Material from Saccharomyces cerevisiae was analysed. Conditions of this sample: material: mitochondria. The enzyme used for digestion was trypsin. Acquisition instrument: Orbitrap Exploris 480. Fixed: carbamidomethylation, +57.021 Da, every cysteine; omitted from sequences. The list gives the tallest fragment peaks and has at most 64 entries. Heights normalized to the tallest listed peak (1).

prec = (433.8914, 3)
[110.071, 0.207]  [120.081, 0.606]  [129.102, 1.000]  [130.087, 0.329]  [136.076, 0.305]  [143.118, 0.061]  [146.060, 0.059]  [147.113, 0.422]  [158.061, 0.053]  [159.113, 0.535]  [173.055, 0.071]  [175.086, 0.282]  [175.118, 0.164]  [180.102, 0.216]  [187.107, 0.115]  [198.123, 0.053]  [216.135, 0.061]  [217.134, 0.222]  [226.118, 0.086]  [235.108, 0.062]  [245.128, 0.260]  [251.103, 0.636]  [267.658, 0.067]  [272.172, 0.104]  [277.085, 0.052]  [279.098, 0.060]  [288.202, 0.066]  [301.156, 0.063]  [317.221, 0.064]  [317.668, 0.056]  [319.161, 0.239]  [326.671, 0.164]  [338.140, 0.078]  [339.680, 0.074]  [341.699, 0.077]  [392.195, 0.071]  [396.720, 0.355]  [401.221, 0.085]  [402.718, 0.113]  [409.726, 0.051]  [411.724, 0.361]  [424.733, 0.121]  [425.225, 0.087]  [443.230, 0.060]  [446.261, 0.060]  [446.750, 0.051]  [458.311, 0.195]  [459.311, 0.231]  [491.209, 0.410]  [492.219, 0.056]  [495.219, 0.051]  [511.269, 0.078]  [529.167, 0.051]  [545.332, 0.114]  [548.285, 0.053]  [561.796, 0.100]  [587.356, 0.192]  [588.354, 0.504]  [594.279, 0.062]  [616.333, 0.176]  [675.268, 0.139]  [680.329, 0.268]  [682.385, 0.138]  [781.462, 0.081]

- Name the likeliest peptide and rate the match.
  IM(ox)EEVHVEGIK
Assignment confidence: almost certain

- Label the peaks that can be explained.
    110.07 Imm-H
  129.10 y1-H2O+
  130.09 y1-NH3+
  147.11 y1+
  159.11 y3++
  317.22 y3+
  341.70 y6++
  446.26 y4+
  446.75 y8-H2O++
  511.27 y9-H2O++
  545.33 y5+
  682.39 y6+
  781.46 y7+